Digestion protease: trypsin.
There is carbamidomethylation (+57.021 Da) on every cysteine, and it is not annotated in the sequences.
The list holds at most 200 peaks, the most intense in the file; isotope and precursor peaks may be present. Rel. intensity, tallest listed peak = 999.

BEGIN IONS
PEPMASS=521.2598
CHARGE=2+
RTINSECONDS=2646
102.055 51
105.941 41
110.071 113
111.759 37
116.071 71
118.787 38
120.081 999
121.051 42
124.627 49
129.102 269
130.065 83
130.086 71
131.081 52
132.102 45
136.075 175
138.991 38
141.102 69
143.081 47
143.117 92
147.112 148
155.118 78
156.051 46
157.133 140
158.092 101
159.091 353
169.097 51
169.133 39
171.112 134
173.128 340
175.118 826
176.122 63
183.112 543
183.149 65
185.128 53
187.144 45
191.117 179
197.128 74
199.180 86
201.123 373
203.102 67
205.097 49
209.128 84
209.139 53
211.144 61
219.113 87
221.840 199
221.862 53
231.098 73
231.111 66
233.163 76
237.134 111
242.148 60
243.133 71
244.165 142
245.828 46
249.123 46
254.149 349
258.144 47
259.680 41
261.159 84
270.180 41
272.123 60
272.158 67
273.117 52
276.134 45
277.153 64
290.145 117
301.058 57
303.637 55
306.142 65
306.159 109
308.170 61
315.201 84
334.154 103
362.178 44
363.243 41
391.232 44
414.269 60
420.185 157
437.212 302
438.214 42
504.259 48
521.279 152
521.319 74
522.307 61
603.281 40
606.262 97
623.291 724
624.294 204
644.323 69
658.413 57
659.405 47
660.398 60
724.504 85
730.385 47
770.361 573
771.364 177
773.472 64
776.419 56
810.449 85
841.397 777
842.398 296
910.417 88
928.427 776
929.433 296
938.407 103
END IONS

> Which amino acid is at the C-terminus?
The residue is arginine (R).

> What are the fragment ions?
175.118 [y1 +R], 290.145 [y2 +N(deam)], 437.212 [y3 +F], 623.291 [y4 +W], 770.361 [y5 +F], 841.397 [y6 +A], 928.427 [y7 +S], 201.123 [b2 +IS], 272.158 [b3 +A], 158.092 [y1-17], 273.117 [y2-17], 420.185 [y3-17], 606.262 [y4-17], 303.637 [y4-17(2+)], 910.417 [y7-18], 183.112 [b2-18], 254.149 [b3-18], 173.128 [a2], 244.165 [a3], 191.117 [int AF-28], 219.113 [int AF], 306.142 [int SAF], 306.159 [int FW-28], 334.154 [int FW], 120.081 [immonium F], 159.091 [immonium W], 176.122 [y1 isotope], 438.214 [y3 isotope], 624.294 [y4 isotope], 771.364 [y5 isotope], 842.398 [y6 isotope], 929.433 [y7 isotope]

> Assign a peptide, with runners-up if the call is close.
ISAFWFN(deam)R
Confidence: very high

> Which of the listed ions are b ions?
b2 and b3.

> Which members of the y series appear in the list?
y1, y2, y3, y4, y5, y6 and y7.